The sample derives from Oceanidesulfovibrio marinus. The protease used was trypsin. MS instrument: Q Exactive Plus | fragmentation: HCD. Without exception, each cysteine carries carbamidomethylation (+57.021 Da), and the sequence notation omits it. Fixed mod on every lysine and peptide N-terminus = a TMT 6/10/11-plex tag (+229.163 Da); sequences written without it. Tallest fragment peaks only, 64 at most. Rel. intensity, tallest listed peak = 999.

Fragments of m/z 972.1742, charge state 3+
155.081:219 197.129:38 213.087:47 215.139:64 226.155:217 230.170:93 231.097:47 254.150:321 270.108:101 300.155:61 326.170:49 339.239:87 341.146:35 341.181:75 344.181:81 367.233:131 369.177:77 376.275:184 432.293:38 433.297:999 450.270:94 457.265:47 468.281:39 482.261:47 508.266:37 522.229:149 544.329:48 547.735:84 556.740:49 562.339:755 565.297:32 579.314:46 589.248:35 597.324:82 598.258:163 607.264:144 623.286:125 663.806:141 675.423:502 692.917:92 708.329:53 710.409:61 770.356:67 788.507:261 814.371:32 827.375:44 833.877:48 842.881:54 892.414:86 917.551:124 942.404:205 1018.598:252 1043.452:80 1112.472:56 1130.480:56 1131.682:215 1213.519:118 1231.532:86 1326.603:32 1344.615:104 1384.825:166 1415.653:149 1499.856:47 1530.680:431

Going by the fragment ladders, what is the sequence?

The neutral mass is 2913.501 Da for the 3+ precursor at m/z 972.1742.

Starting from water plus a proton (19.018), the y series reads from the C-terminus:
y1 376.275: +357.257 = K(+229.16)
y2 433.297: +57.022 = G
y3 562.339: +129.042 = E
y4 675.423: +113.084 = L/I
y5 788.507: +113.084 = L/I
y6 917.551: +129.044 = E
y7 1018.598: +101.047 = T
y8 1131.682: +113.084 = L/I
y(n) 1384.825: +253.143 = a gap, perhaps P + R
y(n) 1499.856: +115.031 = D
Remainder from the last y ion to MH+: 1414.65 = a stretch of undetermined residues

b ladder as read from the N-terminus, with a proton (1.007) as the base:
b2 508.266: +507.259 = a gap, perhaps D + Y, or F + M, or M + M(+15.99), after taking off the terminal +229.16
b3 623.286: +115.020 = D
b4 770.356: +147.070 = F
b5 827.375: +57.019 = G
b6 942.404: +115.029 = D
b7 1043.452: +101.048 = T
b8 1130.480: +87.028 = S
b9 1231.532: +101.052 = T
b10 1344.615: +113.083 = L/I
b11 1415.653: +71.038 = A
b12 1530.680: +115.027 = D

So far the sequence reads [gap 507.259]DFGDTSTLAD[gap 253.143]LTELLEGK, with masses in place of the unread parts. I and L are not distinguished.

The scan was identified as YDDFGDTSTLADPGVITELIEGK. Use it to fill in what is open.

[TMT6plex]-YD accounts for the 507.259 gap (calc. 507.253).
PGV accounts for the 253.143 gap (calc. 253.143).
Its calculated mass is 2913.490 Da, and the precursor gives 2913.501.

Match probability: 99%
Matched peaks: 155.081 is int. PG, 197.129 is int. TL-H2O, 213.087 is int. DP, 215.139 is int. TL, 230.170 is cleaved tag, 231.097 is int. TE, 254.150 is int. PGV, 270.108 is int. DPG, 300.155 is int. LAD, 326.170 is int. ITE-H2O, 341.146 is int. ADPG, 344.181 is int. ITE, 367.233 is int. PGVI, 369.177 is int. DPGV, 376.275 is y1, 433.297 is y2, 450.270 is y6-H2O++, 457.265 is int. ITEL, 468.281 is int. PGVIT, 508.266 is b2, 544.329 is y3-H2O, 562.339 is y3, 597.324 is int. PGVITE, 623.286 is b3, 675.423 is y4, 692.917 is y11++, 770.356 is b4, 788.507 is y5, 827.375 is b5, 917.551 is y6, 942.404 is b6, 1018.598 is y7, 1043.452 is b7, 1112.472 is b8-H2O, 1130.480 is b8, 1131.682 is y8, 1213.519 is b9-H2O, 1231.532 is b9, 1326.603 is b10-H2O, 1344.615 is b10, 1384.825 is y11, 1415.653 is b11, 1499.856 is y12, 1530.680 is b12